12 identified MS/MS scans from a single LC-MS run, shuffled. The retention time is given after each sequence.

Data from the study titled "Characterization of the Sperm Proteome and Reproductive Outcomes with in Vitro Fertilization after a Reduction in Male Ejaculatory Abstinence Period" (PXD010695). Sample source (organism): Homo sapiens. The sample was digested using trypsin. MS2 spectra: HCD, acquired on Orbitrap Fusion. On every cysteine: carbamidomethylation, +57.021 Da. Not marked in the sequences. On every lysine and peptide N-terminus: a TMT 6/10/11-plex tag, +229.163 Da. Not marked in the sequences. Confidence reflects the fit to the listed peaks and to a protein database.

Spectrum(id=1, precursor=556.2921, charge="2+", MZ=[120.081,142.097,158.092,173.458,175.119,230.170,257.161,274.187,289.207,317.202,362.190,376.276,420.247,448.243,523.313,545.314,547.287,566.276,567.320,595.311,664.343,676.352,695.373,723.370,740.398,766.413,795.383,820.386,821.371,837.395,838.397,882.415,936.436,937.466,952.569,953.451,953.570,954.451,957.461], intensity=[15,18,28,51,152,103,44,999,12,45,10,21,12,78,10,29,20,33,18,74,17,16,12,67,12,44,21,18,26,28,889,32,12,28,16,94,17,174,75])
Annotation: [(120.08, "immonium F"), (158.09, "y1-NH3"), (175.12, "y1"), (230.17, "cleaved tag"), (257.16, "y2-NH3"), (274.19, "y2"), (289.21, "a1"), (317.20, "b1"), (420.25, "a2"), (448.24, "b2"), (547.29, "parent-H2O++"), (567.32, "a3"), (595.31, "b3"), (664.34, "y5"), (695.37, "a4"), (723.37, "b4"), (795.38, "y6"), (820.39, "b5-H2O"), (821.37, "b5-NH3"), (838.40, "b5"), (937.47, "b6")]
Peptide matches:
1. SMFQDVR, 99%
tR = 20.9 min

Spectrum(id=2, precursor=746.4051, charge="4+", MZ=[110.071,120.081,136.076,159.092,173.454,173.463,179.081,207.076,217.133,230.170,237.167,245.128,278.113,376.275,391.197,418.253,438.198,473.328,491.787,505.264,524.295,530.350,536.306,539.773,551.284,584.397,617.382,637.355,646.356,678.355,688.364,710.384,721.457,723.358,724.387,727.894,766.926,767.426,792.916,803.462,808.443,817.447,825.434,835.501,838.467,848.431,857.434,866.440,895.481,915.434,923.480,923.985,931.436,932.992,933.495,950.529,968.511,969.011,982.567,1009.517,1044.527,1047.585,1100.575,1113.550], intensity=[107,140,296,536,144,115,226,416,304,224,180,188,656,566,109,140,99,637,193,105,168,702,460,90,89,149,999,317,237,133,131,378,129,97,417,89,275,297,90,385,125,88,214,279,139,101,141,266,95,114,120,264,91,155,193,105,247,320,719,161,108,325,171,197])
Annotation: [(110.07, "immonium H"), (120.08, "immonium F"), (159.09, "immonium W"), (217.13, "internal FP-CO"), (230.17, "cleaved tag"), (237.17, "y2++"), (245.13, "internal FP"), (376.28, "y1"), (418.25, "b5++"), (438.20, "internal PPDQ"), (473.33, "y2"), (491.79, "b6++"), (524.30, "y7++"), (530.35, "y3"), (551.28, "internal PPDQL"), (584.40, "b3"), (617.38, "y4"), (646.36, "b9++"), (710.38, "b10++"), (721.46, "b4"), (766.93, "b11++"), (767.43, "b11++ M+1"), (803.46, "y5"), (808.44, "b12-H2O++"), (817.45, "b12++"), (835.50, "b5"), (895.48, "b14-H2O++"), (923.99, "b15-H2O++"), (932.99, "b15++"), (933.50, "y6-NH3"), (950.53, "y6"), (968.51, "b16++"), (969.01, "b16++ M+1"), (982.57, "b6"), (1047.59, "y7")]
Peptide matches:
1. QLLHNFPPDQLTSSGAPFWSGPK, 99%
tR = 30.7 min

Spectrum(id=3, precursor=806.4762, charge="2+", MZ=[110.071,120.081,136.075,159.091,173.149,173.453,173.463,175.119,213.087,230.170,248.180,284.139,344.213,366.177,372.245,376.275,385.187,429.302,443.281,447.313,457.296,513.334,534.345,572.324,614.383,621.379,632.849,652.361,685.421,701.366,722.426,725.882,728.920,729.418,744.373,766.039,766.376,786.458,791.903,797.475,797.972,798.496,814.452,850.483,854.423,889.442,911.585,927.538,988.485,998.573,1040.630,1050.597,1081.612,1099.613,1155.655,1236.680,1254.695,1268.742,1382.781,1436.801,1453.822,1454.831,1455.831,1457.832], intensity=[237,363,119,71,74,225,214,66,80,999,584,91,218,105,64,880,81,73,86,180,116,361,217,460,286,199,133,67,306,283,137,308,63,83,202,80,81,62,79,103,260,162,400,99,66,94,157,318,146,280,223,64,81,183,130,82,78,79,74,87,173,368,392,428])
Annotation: [(110.07, "immonium H"), (230.17, "cleaved tag"), (344.21, "b1"), (376.28, "y1"), (429.30, "a2"), (457.30, "b2"), (513.33, "y2"), (572.32, "b3"), (614.38, "y3"), (685.42, "y4"), (701.37, "b4"), (786.46, "a5"), (797.48, "parent-H2O++"), (798.50, "y5"), (814.45, "b5"), (911.59, "y6"), (927.54, "b6"), (998.57, "b7"), (1040.63, "y7"), (1081.61, "b8-H2O"), (1099.61, "b8"), (1155.66, "y8"), (1236.68, "b9"), (1268.74, "y9")]
Peptide matches:
1. NLDELLATHK, 99%
tR = 26.2 min

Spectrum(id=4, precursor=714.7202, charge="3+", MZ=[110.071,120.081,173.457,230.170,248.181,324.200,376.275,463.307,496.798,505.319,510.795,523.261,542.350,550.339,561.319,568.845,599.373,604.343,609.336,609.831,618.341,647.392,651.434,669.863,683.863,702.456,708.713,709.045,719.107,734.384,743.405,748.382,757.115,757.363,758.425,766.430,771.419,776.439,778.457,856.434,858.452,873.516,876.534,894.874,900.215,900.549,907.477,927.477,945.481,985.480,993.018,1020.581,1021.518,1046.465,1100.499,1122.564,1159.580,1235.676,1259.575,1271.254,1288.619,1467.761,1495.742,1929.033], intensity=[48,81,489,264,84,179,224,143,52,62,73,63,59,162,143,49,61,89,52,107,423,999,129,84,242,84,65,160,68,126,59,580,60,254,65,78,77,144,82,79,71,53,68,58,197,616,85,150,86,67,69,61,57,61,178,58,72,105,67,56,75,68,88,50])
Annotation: [(120.08, "immonium F"), (230.17, "cleaved tag"), (324.20, "y4++"), (376.28, "y1"), (463.31, "y2"), (510.80, "b6++"), (550.34, "y3"), (561.32, "b7++"), (609.34, "b8-H2O++"), (609.83, "b8-NH3++"), (618.34, "b8++"), (647.39, "y4"), (683.86, "b9++"), (708.71, "parent-H2O+++"), (709.05, "parent-NH3+++"), (743.41, "b4-NH3"), (748.38, "b10++"), (758.43, "y5-H2O"), (776.44, "y5"), (873.52, "b5"), (907.48, "y6"), (1020.58, "b6"), (1021.52, "y7"), (1122.56, "y8"), (1235.68, "b8")]
Peptide matches:
1. RYPNLFTNMEPSSK, 99%
tR = 25.3 min

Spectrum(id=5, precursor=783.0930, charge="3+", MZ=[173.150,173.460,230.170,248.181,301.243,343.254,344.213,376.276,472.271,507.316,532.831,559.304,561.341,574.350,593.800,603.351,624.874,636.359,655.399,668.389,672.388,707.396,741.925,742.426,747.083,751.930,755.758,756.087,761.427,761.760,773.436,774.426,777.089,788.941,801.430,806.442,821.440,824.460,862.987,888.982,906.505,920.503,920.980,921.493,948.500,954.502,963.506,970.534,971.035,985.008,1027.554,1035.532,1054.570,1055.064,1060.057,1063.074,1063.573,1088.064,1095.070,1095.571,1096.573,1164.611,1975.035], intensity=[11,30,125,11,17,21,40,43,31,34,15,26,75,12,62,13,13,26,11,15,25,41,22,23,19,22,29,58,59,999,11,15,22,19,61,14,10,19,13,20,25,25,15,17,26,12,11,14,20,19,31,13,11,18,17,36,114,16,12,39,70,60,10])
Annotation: [(230.17, "cleaved tag"), (344.21, "b1"), (376.28, "y1"), (472.27, "b2"), (507.32, "y2"), (532.83, "y5++"), (559.30, "b3"), (636.36, "y3"), (672.39, "b4"), (707.40, "y4"), (761.76, "parent-CH4SO+++"), (773.44, "a5"), (777.09, "parent-H2O+++"), (801.43, "b5"), (920.50, "a6"), (920.98, "b12++"), (948.50, "b6"), (1035.53, "b7")]
Peptide matches:
1. NQSLEFSTM(ox)KAEMK, 99%
tR = 21.7 min

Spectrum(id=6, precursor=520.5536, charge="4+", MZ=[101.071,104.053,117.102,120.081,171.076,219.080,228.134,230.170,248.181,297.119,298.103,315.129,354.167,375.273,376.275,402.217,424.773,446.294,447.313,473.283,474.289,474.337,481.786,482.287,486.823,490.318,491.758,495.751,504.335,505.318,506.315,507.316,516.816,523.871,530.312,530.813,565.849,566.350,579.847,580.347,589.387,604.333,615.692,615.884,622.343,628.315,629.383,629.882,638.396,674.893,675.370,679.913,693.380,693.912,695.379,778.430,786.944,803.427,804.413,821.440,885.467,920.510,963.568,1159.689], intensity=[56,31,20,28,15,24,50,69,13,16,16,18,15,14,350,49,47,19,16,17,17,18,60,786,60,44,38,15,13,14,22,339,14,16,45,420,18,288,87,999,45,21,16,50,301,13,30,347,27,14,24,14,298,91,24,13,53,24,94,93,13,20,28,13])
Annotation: [(101.07, "immonium Q"), (104.05, "immonium M"), (120.08, "immonium F"), (228.13, "internal VQ"), (230.17, "cleaved tag"), (315.13, "internal QAD"), (376.28, "y1"), (402.22, "y5-H2O++"), (424.77, "b3++"), (473.28, "b4-H2O++"), (482.29, "b4++"), (507.32, "y2"), (530.81, "b5++"), (580.35, "b6++"), (604.33, "y3-H2O"), (622.34, "y3"), (629.88, "b7++"), (675.37, "y4-H2O"), (693.38, "y4"), (693.91, "b8++"), (778.43, "b10-NH3++"), (786.94, "b10++"), (803.43, "y5-H2O"), (804.41, "y5-NH3"), (821.44, "y5"), (920.51, "y6"), (963.57, "b4"), (1159.69, "b6")]
Peptide matches:
1. KFNDPVVQADMK, 99%
tR = 22.3 min

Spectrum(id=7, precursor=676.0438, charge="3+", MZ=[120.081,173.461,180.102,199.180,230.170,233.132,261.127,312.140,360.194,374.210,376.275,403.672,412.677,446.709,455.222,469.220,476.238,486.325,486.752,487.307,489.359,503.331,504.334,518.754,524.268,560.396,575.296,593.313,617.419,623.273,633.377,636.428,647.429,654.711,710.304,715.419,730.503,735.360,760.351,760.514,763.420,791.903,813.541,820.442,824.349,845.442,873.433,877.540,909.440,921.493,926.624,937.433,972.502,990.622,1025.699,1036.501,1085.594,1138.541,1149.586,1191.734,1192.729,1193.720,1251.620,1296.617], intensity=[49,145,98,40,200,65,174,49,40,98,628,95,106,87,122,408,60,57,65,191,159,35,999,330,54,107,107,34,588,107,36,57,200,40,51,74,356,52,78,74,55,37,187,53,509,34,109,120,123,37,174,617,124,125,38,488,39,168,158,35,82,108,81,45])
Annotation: [(230.17, "cleaved tag"), (233.13, "internal LM(ox)-CO"), (261.13, "internal LM(ox)"), (360.19, "internal VLM(ox)"), (374.21, "internal LM(ox)L"), (376.28, "y1"), (476.24, "b2"), (486.33, "y2-H2O"), (487.31, "y2-NH3"), (504.33, "y2"), (617.42, "y3"), (623.27, "b3"), (654.71, "parent-CH4SO+++"), (710.30, "b4"), (730.50, "y4"), (760.35, "b5-CH4SO"), (813.54, "y5-CH4SO"), (824.35, "b5"), (873.43, "b6-CH4SO"), (877.54, "y5"), (909.44, "a6"), (926.62, "y6-CH4SO"), (937.43, "b6"), (972.50, "b7-CH4SO"), (990.62, "y6"), (1025.70, "y7-CH4SO"), (1036.50, "b7"), (1149.59, "b8"), (1296.62, "b9")]
Peptide matches:
1. MDM(ox)SNIVLM(ox)LIQK, 95%
tR = 34.4 min

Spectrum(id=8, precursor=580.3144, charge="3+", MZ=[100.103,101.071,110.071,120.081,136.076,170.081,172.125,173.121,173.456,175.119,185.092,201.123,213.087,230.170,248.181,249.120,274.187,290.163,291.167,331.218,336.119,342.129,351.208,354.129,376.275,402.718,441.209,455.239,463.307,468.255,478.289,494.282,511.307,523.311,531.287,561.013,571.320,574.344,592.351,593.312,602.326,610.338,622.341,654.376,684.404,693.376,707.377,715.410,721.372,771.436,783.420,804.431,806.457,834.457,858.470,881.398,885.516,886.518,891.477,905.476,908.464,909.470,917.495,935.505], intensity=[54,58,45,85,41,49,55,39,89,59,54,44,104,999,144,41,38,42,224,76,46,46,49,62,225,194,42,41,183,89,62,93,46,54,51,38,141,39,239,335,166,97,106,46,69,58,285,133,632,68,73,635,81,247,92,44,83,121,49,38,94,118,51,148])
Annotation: [(101.07, "immonium Q"), (120.08, "immonium F"), (185.09, "internal PD-CO"), (213.09, "internal PD"), (230.17, "cleaved tag"), (331.22, "b1"), (342.13, "internal PDE"), (376.28, "y1"), (402.72, "y5++"), (463.31, "y2"), (478.29, "b2"), (574.34, "y3-H2O"), (592.35, "y3"), (593.31, "b3"), (693.38, "a4"), (707.38, "y4"), (721.37, "b4"), (804.43, "y5"), (806.46, "a5"), (834.46, "b5"), (905.48, "y6"), (917.50, "b6-H2O"), (935.51, "b6")]
Peptide matches:
1. TFDQLTPDESK, 99%
tR = 22.8 min

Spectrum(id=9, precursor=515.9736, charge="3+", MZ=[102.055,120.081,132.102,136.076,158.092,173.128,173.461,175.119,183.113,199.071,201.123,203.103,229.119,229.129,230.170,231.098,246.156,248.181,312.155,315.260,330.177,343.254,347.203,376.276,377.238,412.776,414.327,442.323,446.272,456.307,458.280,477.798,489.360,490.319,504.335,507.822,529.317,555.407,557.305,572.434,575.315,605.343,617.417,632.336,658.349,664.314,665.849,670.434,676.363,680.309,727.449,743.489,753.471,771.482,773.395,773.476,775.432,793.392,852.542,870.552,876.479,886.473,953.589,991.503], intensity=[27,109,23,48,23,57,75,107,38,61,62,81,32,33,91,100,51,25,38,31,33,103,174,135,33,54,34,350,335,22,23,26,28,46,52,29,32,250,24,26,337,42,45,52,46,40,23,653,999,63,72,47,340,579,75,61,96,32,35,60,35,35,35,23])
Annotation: [(102.06, "immonium E"), (158.09, "y1-NH3"), (173.13, "internal TV-CO"), (175.12, "y1"), (183.11, "internal TV-H2O"), (201.12, "internal TV"), (203.10, "internal TE-CO"), (229.12, "internal ID"), (229.13, "y2-NH3"), (230.17, "cleaved tag"), (231.10, "internal TE"), (246.16, "y2"), (315.26, "a1"), (330.18, "y3-NH3"), (343.25, "b1"), (347.20, "y3"), (414.33, "a2"), (442.32, "b2"), (446.27, "y4"), (555.41, "b3"), (557.31, "y5-H2O"), (575.32, "y5"), (658.35, "y6-H2O"), (670.43, "b4"), (676.36, "y6"), (743.49, "a5"), (753.47, "b5-H2O"), (771.48, "b5"), (775.43, "y7"), (852.54, "b6-H2O"), (870.55, "b6"), (876.48, "y8"), (953.59, "b7-H2O"), (991.50, "y9")]
Peptide matches:
1. LVIDTVTEVTAR, 99%
tR = 30.4 min

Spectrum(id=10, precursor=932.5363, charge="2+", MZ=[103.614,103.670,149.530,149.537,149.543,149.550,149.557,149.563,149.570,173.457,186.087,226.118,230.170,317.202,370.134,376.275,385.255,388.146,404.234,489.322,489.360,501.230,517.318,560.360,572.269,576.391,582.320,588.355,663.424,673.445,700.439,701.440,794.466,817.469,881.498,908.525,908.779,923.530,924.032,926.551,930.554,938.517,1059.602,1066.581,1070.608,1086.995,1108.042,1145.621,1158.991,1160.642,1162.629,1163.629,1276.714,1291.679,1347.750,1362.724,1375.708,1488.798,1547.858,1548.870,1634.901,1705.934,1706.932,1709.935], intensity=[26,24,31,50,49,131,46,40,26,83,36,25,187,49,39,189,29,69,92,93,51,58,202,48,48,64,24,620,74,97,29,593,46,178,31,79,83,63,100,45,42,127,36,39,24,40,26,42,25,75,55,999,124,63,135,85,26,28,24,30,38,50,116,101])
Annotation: [(186.09, "internal QG"), (226.12, "internal PQ"), (230.17, "cleaved tag"), (317.20, "b1"), (376.28, "y1"), (404.23, "b2"), (489.32, "a3"), (489.36, "y2"), (517.32, "b3"), (560.36, "a4"), (576.39, "y3"), (582.32, "y9++"), (588.36, "b4"), (663.42, "y4"), (673.45, "a5"), (701.44, "b5"), (794.47, "y5"), (881.50, "y6"), (923.53, "parent-H2O++"), (924.03, "parent-H2O++ M+1"), (926.55, "b7"), (938.52, "y7"), (1066.58, "y8"), (1070.61, "b9"), (1145.62, "y9-H2O"), (1163.63, "y9"), (1276.71, "y10"), (1347.75, "y11"), (1375.71, "b12"), (1488.80, "b13"), (1547.86, "y13"), (1548.87, "y13 M+1")]
Peptide matches:
1. SSIALPQGSMSSIK, 99%
tR = 24.9 min

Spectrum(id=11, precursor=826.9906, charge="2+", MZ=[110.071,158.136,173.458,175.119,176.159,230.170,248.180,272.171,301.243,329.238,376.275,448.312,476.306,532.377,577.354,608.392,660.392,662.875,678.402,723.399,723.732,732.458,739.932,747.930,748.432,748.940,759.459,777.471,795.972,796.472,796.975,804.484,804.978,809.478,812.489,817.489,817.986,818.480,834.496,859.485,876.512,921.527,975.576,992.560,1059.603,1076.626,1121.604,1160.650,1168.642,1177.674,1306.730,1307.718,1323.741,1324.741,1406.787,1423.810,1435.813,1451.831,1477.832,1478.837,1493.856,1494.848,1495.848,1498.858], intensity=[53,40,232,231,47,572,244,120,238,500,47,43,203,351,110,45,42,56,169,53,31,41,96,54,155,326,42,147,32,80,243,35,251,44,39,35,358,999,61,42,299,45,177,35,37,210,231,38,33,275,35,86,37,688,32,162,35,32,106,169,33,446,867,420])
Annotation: [(175.12, "y1"), (230.17, "cleaved tag"), (301.24, "a1"), (329.24, "b1"), (448.31, "a2"), (476.31, "b2"), (532.38, "y2"), (577.35, "b3"), (660.39, "b4-H2O"), (662.88, "y10++"), (678.40, "b4"), (732.46, "y4"), (739.93, "b10++"), (759.46, "b5-H2O"), (777.47, "b5"), (817.99, "parent-H2O++"), (818.48, "parent-NH3++"), (834.50, "b6"), (859.49, "y6-NH3"), (876.51, "y6"), (921.53, "b7"), (975.58, "y7"), (992.56, "b8"), (1059.60, "y8-NH3"), (1076.63, "y8"), (1121.60, "b9"), (1160.65, "y9-NH3"), (1177.67, "y9"), (1306.73, "y10-H2O"), (1307.72, "y10-NH3"), (1324.74, "y10")]
Peptide matches:
1. VFTTVGSAEKR, 99%
tR = 19.4 min

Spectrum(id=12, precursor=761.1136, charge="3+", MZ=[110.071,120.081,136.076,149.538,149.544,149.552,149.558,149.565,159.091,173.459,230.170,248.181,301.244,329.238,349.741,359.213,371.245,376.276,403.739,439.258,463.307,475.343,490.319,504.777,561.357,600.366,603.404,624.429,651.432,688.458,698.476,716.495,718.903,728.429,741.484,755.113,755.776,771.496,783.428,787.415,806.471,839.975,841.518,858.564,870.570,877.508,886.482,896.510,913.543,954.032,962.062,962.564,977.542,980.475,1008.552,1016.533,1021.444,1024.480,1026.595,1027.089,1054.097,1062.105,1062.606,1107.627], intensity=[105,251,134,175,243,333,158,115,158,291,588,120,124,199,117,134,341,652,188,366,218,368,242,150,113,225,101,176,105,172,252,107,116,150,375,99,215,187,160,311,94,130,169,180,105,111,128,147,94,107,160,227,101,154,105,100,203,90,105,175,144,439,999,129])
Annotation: [(136.08, "immonium Y"), (230.17, "cleaved tag"), (359.21, "b1"), (376.28, "y1"), (490.32, "y2"), (603.40, "y3"), (651.43, "y7++"), (698.48, "y4-H2O"), (716.50, "y4"), (718.90, "b8++"), (755.11, "parent-H2O+++"), (783.43, "b9++"), (839.98, "b10++"), (896.51, "b11++"), (962.06, "y12++"), (962.56, "y12++ M+1"), (980.48, "b6")]
Peptide matches:
1. EYSLEEVKELLNK, 99%
tR = 33.3 min